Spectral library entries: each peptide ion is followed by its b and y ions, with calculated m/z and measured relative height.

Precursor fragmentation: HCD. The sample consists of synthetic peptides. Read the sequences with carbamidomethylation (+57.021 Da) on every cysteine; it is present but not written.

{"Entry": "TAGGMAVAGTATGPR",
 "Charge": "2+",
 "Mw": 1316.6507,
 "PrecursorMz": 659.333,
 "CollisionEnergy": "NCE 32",
 "MZ": [173.092,175.119,230.114,272.172,287.135,329.193,418.175,430.241,489.213,501.278,588.281,602.326,659.347,730.384,829.453,900.490,1031.530,1088.552,1145.573],
 "int": [13,2,4,1,10,5,7,5,8,5,5,7,67,100,57,53,10,6,19],
 "label": ["b2","y1","b3","y2","b4","y3","b5","y4","b6","y5","b7","y6","y7","y8","y9","y10","y11","y12","y13"]}

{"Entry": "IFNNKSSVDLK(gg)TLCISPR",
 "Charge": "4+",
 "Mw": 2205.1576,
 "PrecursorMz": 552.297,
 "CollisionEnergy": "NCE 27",
 "MZ": [175.119,261.160,272.172,316.663,359.204,373.205,423.729,472.288,489.246,503.254,544.798,559.796,573.314,601.340,611.328,632.318,649.342,658.853,698.365,708.387,731.388,745.403,751.903,791.405,795.419,846.450,859.467,867.946,890.473,916.488,1005.500,1088.588],
 "int": [5,27,19,9,58,7,5,53,3,6,29,2,6,26,14,100,63,18,79,7,12,40,3,11,11,66,10,5,4,6,15,7],
 "label": ["y1","b2","y2","y5++","y3","y6++","y7++","y4","b4","b9++","y8++","b10++","y14+++","y9++","y15+++","y5","y16+++","y10++","y17+++","y11++","b12++","y6","y12++","b7","y13++","y7","y14++","b14++","b8","y15++","b9","y8"]}

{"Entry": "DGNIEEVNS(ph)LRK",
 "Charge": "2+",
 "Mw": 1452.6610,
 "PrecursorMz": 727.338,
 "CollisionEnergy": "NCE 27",
 "MZ": [147.113,173.056,287.099,303.214,400.183,416.298,529.225,583.296,584.292,658.268,669.824,697.339,757.336,796.408,925.450,1054.493,1167.577],
 "int": [7,6,83,10,25,12,15,8,8,17,100,14,8,20,29,54,7],
 "label": ["y1","b2","b3","y2","b4","y3","b5","y4","y9++","b6","y11++","y5","b7","y6","y7","y8","y9"]}

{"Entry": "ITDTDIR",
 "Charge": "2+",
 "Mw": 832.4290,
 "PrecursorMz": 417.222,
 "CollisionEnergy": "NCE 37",
 "MZ": [175.119,215.139,288.203,403.230,504.278,619.305,720.352],
 "int": [18,3,100,2,14,14,22],
 "label": ["y1","b2","y2","y3","y4","y5","y6"]}

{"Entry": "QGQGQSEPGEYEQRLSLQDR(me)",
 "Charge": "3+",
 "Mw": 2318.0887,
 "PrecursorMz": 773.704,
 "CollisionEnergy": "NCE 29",
 "MZ": [186.087,189.135,314.146,371.167,499.226,515.294,579.815,632.336,661.347,715.301,725.868,754.379,802.905,867.426,910.942,974.972,1003.482,1067.512,1096.022],
 "int": [5,5,6,7,1,4,2,1,7,2,2,4,100,15,52,8,30,4,4],
 "label": ["b2","y1","b3","b4","b5","y8++","y9++","y5","y10++","b7","y11++","y12++","y13++","y14++","y15++","y16++","y17++","y18++","y19++"]}

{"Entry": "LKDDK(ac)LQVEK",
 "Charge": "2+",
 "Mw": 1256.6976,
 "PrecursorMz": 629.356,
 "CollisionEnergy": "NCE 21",
 "MZ": [147.113,242.186,276.155,357.213,375.224,472.240,503.282,556.303,572.814,616.366,642.346,755.430,786.472,883.488,901.499,982.557,1016.526,1111.599],
 "int": [14,37,14,8,11,15,11,3,42,9,7,12,20,13,17,16,100,20],
 "label": ["y1","b2","y2","b3","y3","b4","y4","b9++","y9++","y5","b5","b6","y6","b7","y7","b8","y8","b9"]}

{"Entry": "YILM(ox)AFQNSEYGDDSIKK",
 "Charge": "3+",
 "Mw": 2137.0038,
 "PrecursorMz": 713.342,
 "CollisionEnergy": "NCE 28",
 "MZ": [147.113,275.208,277.155,381.703,388.292,390.239,463.235,475.324,527.756,537.274,571.272,590.351,608.311,628.294,692.323,705.378,755.380,762.399,765.857,801.376,874.893,883.438,925.463,931.435,987.977,997.481,1054.505,1141.537,1213.556,1255.580,1383.639],
 "int": [7,9,56,2,1,10,11,7,1,7,6,9,10,4,13,7,6,37,17,37,39,7,43,100,6,2,10,10,2,12,2],
 "label": ["y1","y2","b2","y7++","y3","b3","y8++","y4","y9++","b4","y10++","y5","b5","y11++","y12++","y6","b6","y7","y13++","y14++","y15++","b7","y8","y16++","y17++","b8","y9","y10","b10","y11","y12"]}

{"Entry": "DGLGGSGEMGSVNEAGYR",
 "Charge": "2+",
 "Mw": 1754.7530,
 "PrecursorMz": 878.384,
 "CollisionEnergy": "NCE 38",
 "MZ": [173.056,175.119,286.140,338.182,343.161,395.204,400.183,466.241,595.283,709.326,808.395,895.427,952.448,1083.489,1212.531,1269.553,1356.585,1413.606,1470.628],
 "int": [8,26,7,5,6,22,2,42,15,38,22,26,100,65,14,33,17,13,17],
 "label": ["b2","y1","b3","y2","b4","y3","b5","y4","y5","y6","y7","y8","y9","y10","y11","y12","y13","y14","y15"]}

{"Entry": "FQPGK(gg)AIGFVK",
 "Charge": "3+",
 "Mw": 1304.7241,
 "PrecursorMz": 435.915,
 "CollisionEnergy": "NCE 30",
 "MZ": [147.113,246.181,276.134,282.181,393.250,438.769,450.271,467.279,515.806,563.355,634.392,672.346,743.383,876.530,933.552],
 "int": [28,18,46,1,4,4,40,3,100,18,24,2,2,5,11],
 "label": ["y1","y2","b2","y5++","y3","y7++","y4","y8++","y9++","y5","y6","b5","b6","y7","y8"]}

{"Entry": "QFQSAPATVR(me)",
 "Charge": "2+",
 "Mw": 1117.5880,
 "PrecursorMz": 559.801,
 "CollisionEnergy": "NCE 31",
 "MZ": [189.135,276.134,279.174,288.203,389.251,404.193,460.288,557.341,628.378,715.410,843.468,990.537],
 "int": [8,14,10,2,3,5,4,100,24,62,48,4],
 "label": ["y1","b2","y5++","y2","y3","b3","y4","y5","y6","y7","y8","y9"]}